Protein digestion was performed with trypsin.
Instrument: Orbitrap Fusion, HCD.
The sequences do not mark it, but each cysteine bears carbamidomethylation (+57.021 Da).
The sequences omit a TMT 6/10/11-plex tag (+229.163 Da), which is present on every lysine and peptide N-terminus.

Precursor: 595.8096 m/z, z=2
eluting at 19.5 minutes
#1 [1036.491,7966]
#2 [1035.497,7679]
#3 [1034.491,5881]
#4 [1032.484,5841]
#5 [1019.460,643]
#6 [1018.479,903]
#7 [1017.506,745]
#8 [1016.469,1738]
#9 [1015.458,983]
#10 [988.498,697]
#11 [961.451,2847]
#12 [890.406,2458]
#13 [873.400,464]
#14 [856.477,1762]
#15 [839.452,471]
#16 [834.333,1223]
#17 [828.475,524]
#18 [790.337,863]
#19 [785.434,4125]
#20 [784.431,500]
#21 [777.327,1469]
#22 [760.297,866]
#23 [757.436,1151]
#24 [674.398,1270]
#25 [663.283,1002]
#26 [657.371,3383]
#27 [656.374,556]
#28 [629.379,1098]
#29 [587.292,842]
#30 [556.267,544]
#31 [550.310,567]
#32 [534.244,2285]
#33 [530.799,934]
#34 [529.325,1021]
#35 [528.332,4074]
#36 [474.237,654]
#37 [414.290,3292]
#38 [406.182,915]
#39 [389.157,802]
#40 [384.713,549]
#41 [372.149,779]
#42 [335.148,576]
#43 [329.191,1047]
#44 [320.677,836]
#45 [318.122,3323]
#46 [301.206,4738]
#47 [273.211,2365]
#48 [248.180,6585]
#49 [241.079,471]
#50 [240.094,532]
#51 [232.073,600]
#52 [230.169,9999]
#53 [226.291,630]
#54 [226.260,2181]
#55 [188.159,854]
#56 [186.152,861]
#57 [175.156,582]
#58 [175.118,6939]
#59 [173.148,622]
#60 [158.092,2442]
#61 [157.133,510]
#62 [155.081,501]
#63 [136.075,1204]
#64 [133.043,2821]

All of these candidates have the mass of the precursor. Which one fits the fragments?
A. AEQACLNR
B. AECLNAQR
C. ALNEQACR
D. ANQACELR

Answer: C
How many b and y ions does each candidate match? 3 for A, 3 for B, 13 for C and 3 for D.

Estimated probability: 99%
What each peak is:
y1	175.118
y2	335.148
y3	406.182
y4	534.244
y5	663.283
y6	777.327
y7	890.406
b1	301.206
b2	414.290
b3	528.332
b4	657.371
b5	785.434
b6	856.477
y1-17	158.092
y2-17	318.122
y3-17	389.157
y6-17	760.297
b6-17	839.452
a1	273.211
a4	629.379
a5	757.436
a6	828.475
precursor-17(2+)	587.292
int(NEQ)	372.149
C(cam) immonium	133.043
whole tag	230.169